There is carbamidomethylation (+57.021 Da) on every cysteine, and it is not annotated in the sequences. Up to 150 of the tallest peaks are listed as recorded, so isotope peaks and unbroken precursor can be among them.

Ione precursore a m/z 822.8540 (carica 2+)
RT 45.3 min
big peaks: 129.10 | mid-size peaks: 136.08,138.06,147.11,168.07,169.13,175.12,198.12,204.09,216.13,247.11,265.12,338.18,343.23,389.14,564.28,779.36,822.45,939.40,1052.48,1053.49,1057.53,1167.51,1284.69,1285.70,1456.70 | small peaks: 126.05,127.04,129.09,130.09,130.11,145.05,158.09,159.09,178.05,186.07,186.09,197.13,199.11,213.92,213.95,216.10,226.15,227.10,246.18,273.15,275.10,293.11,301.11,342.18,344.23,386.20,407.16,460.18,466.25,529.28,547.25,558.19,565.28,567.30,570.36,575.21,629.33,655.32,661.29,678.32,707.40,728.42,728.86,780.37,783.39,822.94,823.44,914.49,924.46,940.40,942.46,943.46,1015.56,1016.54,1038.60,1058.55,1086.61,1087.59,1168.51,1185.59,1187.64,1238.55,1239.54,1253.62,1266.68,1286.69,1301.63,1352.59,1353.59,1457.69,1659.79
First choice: EYNADLCTNPEYR
Match probability: 99%
Calculated monoisotopic mass: 1643.6886 Da; Matched intensity: 32%; Bond coverage: 10 of 12; Organism: Dreissena polymorpha
Explained peaks: {"136.08": "imm Y", "158.09": "y1-NH3", "175.12": "y1", "265.12": "a2", "275.10": "b2-H2O", "293.11": "b2", "301.11": "int(NAD)", "338.18": "y2", "389.14": "b3-H2O", "407.16": "b3", "460.18": "b4-H2O", "547.25": "y4-NH3", "564.28": "y4", "565.28": "y4 M+1", "575.21": "b5-H2O", "661.29": "y5-NH3", "678.32": "y5", "779.36": "y6", "780.37": "y6 M+1", "939.40": "y7", "940.40": "y7 M+1", "1052.48": "y8", "1053.49": "y8 M+1", "1167.51": "y9", "1238.55": "y10", "1239.54": "y10 M+1", "1352.59": "y11", "1353.59": "y11 M+1"}

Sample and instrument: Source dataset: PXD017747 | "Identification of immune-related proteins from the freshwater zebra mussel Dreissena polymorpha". The biological material was derived from Dreissena polymorpha. Enzyme used for proteolysis: trypsin. Recorded on Q Exactive HF.